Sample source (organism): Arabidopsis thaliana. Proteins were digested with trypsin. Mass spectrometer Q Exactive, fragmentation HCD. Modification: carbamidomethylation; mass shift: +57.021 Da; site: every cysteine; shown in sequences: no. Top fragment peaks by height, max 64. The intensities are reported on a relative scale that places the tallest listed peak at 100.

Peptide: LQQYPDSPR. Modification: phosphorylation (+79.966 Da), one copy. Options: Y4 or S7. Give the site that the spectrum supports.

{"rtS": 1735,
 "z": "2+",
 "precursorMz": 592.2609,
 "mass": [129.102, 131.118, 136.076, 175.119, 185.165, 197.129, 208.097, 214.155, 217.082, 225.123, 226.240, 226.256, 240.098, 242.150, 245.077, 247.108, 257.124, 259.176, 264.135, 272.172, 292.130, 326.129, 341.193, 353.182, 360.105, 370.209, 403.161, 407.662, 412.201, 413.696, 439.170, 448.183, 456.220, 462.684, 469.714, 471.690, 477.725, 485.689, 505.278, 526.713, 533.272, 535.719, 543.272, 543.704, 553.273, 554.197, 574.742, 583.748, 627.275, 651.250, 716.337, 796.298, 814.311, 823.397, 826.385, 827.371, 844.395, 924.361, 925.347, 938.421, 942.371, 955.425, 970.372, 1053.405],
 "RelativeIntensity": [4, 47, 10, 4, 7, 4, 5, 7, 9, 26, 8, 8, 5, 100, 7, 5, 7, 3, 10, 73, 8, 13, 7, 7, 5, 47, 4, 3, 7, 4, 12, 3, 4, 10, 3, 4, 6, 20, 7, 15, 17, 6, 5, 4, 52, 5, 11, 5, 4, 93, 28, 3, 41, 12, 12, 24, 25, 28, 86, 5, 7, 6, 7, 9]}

Checked against y5++ at 326.129, b4 at 533.272 and y5 at 651.250: S7 fits, no fit for Y4. S7 carries the modification: LQQYPDS(ph)PR.

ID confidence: high
Fragment assignments: 242.150 [b2], 651.250 [y5], 925.347 [y7-NH3], 272.172 [y2], 553.273 [y5-H3PO4], 370.209 [b3], 814.311 [y6], 716.337 [y6-H3PO4], 924.361 [y7-H2O], 225.123 [b2-NH3], 844.395 [y7-H3PO4], 533.272 [b4], 526.713 [y8-H2O++], 326.129 [y5++], 439.170 [y3], 462.684 [y7-H2O++], 136.076 [immonium Y], 264.135 [internal QY-CO], 1053.405 [y8-NH3], 292.130 [internal QY], 505.278 [a4], 353.182 [b3-NH3], 214.155 [a2], 257.124 [internal QQ], 341.193 [y3-H3PO4], 942.371 [y7], 535.719 [y8++], 543.272 [precursor-H3PO4++], 554.197 [y4], 583.748 [precursor-NH3++], 471.690 [y7++], 456.220 [y4-H3PO4], 175.119 [y1], 796.298 [y6-H2O], 407.662 [y6++]